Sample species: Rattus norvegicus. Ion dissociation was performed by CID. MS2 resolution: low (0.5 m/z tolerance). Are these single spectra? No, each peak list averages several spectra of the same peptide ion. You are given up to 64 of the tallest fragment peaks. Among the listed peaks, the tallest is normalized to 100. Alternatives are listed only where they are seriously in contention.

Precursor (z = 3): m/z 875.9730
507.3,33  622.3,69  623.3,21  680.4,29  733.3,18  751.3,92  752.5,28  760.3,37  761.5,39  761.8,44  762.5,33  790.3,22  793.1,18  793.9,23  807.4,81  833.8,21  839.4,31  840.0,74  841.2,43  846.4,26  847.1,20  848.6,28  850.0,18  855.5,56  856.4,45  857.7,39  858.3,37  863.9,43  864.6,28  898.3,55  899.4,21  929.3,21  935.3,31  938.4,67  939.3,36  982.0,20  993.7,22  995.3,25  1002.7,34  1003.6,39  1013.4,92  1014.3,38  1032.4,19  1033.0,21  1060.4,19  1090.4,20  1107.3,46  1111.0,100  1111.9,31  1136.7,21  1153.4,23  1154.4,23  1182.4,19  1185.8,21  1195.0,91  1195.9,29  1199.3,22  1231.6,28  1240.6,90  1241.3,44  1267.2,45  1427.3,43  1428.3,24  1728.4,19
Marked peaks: y4 = 507.3; y5 +D = 622.3; y6 +E = 751.3; y7 +F = 898.3; y8 +D = 1013.4; y9 +W = 1199.3; y10²⁺ +C(cam) = 680.4; y11²⁺ +C(cam) = 760.3; y13²⁺ +GD = 846.4; y15²⁺ +DR = 982.0; y16²⁺ +T = 1032.4; y19³⁺ +SGC(cam) = 790.3; b8 = 935.3; b10 +GD = 1107.3; b11 +C(cam) = 1267.2; b12 +C(cam) = 1427.3; b13²⁺ +W = 807.4; b14 +D = 1728.4; b14²⁺ = 864.6; b15²⁺ +F = 938.4; b16²⁺ +E = 1002.7; b17²⁺ +D = 1060.4; b18²⁺ +T = 1111.0; b20²⁺ +C(cam)V = 1240.6; y6-H2O = 733.3; y8-H2O = 995.3; b15-H2O²⁺ = 929.3; b16-H2O²⁺ = 993.7; b20-H2O²⁺ = 1231.6; y5+i = 623.3; y7+i = 899.4; y8+i = 1014.3; b12+i = 1428.3
Call: C(pyrocam)DSGC(cam)TDRGDC(cam)C(cam)WDFEDTC(cam)VK
Assignment confidence: 0.99
PTMs: cyclised carbamidomethylation on C1, carbamidomethylation on C5, carbamidomethylation on C11, carbamidomethylation on C12 and carbamidomethylation on C19
Calculated monoisotopic mass: 2624.8971 Da
Share of listed intensity explained: 56%
Source protein: Ectonucleotide pyrophosphatase/phosphodiesterase family member 3 (Enpp3, P97675)
Species: Rattus norvegicus
Order not fixed by the main ion series: C1-D2, S3-C5, D7-R8, G9-D10, C19-V20